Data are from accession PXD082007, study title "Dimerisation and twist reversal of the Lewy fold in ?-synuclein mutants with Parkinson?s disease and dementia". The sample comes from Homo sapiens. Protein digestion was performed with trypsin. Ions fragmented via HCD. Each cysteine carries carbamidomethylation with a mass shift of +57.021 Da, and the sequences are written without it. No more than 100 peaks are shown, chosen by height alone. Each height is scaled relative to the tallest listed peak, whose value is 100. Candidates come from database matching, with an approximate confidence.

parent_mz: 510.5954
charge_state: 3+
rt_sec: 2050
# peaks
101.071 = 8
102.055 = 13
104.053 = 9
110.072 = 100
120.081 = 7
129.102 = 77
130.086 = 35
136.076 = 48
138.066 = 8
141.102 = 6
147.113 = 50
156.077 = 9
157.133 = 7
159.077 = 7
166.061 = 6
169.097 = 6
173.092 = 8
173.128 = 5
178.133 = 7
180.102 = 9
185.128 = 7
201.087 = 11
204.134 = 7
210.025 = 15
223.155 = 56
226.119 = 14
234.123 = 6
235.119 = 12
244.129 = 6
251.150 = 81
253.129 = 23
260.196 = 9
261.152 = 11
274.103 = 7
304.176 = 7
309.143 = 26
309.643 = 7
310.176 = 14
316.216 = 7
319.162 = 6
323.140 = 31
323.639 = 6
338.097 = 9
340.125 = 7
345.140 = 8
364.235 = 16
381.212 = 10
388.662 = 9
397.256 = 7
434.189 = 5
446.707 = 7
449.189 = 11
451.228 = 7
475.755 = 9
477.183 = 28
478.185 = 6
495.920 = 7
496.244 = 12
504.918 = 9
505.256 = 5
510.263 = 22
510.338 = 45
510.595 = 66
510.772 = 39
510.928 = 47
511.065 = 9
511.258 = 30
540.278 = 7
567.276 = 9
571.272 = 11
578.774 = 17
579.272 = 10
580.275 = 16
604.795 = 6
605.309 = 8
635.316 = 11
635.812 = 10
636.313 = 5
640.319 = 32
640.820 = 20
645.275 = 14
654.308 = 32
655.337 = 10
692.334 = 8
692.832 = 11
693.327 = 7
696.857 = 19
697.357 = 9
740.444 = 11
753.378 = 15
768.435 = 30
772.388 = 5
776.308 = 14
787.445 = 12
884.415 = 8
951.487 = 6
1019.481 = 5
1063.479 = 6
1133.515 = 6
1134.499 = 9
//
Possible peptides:
#1 HLAEEYGERAINK (99%)
Modifications: none
Theoretical neutral mass: 1528.7634 Da
Mass error: +0.6 ppm
Matched intensity: 56%
Bond coverage: 9 of 12
Source protein: WD repeat-containing protein 44 (WDR44, Q5JSH3)
Organism: Homo sapiens
Neutral mass: 1528.764 Da
Peaks accounted for:
ion	m/z
H immonium	110.072
b2	251.150
y1-H2O	129.102
prec+++	510.595
a2	223.155
y1	147.113
Y immonium	136.076
prec+++ isotope	510.928
y1-NH3	130.086
y11++	640.319
prec+++ 2nd isotope	511.258
y11++ isotope	640.820
y12++	696.857
b10++	578.774
b5	580.275
b4++	226.119
E immonium	102.055
y7	787.445
b12++ isotope	692.832
AE internal	201.087
y2	261.152
b11++	635.316
b11++ isotope	635.812
b10++ isotope	579.272
prec-NH3+++	504.918
y8++	475.755
y12++ isotope	697.357
b12++	692.334
AE-CO internal	173.092
LA internal	185.128
b12++ 2nd isotope	693.327
b4	451.228
y9++	540.278
b3-H2O	304.176
LA-CO internal	157.133
y2-NH3	244.129
y10++	604.795
prec-NH3+++ isotope	505.256
b11++ 2nd isotope	636.313